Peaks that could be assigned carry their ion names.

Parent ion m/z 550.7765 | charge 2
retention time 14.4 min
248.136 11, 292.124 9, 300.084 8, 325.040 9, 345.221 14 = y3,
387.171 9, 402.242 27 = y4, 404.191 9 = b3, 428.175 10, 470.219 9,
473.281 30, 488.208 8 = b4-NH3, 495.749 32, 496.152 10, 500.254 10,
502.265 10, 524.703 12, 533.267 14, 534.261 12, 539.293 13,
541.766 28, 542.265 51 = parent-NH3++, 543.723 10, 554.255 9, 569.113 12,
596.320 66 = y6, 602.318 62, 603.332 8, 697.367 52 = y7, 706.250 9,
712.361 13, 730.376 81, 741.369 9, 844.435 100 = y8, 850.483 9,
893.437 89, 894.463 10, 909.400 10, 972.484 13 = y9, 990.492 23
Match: QQFTGHGGLR, probability 99%
Modified residues: none | Precursor mass error: -12.6 ppm | Backbone bonds with an ion: 6 of 9 | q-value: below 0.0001 | Neutral mass: 1099.538 Da | Peptide ends: one end was not made by the enzyme | Residues whose order the peaks leave open: G5-H6, G8-R10

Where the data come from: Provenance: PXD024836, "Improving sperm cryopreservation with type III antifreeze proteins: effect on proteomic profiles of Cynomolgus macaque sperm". Experimental condition: organism: Macaca fascicularis; material: sperm. Proteins were proteolysed with trypsin. Instrument used: timsTOF Pro.